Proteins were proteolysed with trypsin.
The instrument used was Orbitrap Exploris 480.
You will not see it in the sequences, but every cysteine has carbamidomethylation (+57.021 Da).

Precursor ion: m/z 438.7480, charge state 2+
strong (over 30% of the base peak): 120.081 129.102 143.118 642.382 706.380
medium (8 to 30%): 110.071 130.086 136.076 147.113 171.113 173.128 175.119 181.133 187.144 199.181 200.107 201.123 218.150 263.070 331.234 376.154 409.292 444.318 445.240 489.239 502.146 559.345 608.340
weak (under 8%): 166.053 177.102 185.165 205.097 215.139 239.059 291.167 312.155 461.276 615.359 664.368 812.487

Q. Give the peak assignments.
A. 129.102: y1-H2O; 130.086: y1-NH3; 143.118: a2; 147.113: y1; 171.113: b2; 201.123: y2-NH3; 218.150: y2; 263.070: int(M(+15.99)D); 331.234: y3; 376.154: int(LM(+15.99)D); 444.318: y4; 489.239: int(LM(+15.99)DI); 559.345: y5; 642.382: y6-CH4SO; 706.380: y6

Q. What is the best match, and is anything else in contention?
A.
1. GLM(+15.99)DIIAK - 99%

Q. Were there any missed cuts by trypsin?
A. No, none.